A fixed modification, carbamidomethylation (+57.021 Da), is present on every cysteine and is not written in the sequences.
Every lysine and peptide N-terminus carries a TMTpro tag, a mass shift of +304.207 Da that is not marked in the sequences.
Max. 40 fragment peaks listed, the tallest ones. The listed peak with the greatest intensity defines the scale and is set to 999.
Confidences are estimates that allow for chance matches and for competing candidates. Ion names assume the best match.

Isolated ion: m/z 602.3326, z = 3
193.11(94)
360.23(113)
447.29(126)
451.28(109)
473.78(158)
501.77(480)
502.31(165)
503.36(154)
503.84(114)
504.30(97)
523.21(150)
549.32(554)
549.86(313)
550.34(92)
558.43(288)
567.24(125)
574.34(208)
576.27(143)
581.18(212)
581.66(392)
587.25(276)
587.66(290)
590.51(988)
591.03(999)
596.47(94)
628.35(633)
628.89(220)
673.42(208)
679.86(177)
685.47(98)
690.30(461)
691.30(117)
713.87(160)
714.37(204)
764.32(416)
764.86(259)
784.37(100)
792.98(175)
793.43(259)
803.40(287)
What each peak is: y3 360.23, y4 447.29, b7++ 501.77, b8-H2O++ 549.32, y10++ 567.24, b3 574.34, y5 576.27, parent-H2O+++ 596.47, b4 673.42, b10++ 679.86, y6 690.30, y6 isotope 691.30, y7 803.40
Candidate peptides:
  VVAVNNTINESGQR, confident
Mods: only the fixed ones | Error: -0.2 ppm | Source protein: Serine protease (KY5_7358c, A0A291QLI5) | Taxon: Streptomyces formicae | Neutral mass: 1803.976 Da | Residues the ladder does not order: V1-A3, N5-T7, G12-R14

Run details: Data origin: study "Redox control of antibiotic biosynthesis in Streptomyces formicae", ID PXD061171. Biological source: Streptomyces formicae. The study examines how the formicamycin biosynthetic gene cluster in Streptomyces formicae is regulated by its pathway-specific regulators, including the redox-sensitive MarR-family repressor ForJ. Whole-cell proteomics compared wild type with a forJ deletion mutant grown on solid medium, using TMT16plex multiplexing with high-pH reversed-phase fractionation. Conditions of this sample: material: whole-cell biomass; medium: SFM agar; time: 5 days growth. Protein cleavage by trypsin. The fragmentation method was CID, and the measurements were made on Orbitrap Eclipse. The fragment scans are low resolution (about ±0.5 m/z).